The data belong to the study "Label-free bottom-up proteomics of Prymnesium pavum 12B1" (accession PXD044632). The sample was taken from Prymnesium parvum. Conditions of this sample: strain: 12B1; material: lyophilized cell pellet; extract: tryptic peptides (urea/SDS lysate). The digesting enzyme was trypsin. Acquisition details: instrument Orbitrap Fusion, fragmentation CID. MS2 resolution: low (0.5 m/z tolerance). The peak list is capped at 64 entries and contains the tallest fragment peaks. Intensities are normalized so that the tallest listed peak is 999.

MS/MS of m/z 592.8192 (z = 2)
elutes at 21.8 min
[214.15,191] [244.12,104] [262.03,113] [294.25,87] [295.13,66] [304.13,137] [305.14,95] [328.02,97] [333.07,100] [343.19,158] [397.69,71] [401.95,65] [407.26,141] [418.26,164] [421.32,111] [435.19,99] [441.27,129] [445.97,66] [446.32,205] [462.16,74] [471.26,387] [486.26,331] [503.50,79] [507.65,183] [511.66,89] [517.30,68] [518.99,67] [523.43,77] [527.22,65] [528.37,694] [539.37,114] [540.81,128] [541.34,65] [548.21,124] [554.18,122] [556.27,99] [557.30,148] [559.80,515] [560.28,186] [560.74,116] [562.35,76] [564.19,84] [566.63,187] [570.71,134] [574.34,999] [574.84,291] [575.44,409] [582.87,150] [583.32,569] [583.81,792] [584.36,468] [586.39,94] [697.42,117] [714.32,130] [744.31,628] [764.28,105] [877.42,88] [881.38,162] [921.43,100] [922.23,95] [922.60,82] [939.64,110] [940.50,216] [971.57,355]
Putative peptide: NVNISADKPAR [0.99]
Precursor mass error: -6.0 ppm
From protein: Uncharacterized protein (AB1Y20_011202, A0AB34IPS1)
Location: 63-73
Organism: Prymnesium parvum
Precursor neutral mass: 1183.624 Da
Residues the ladder does not order: N1-V2, A10-R11
Labelled peaks: {"b2": 214.15, "b3": 328.02, "y3": 343.19, "b4": 441.27, "y4": 471.26, "y9++": 486.26, "b5": 528.37, "precursor-H2O++": 583.81, "y5": 586.39, "b7": 714.32, "y7": 744.31, "b9-H2O": 921.43, "b9": 939.64, "y9": 971.57}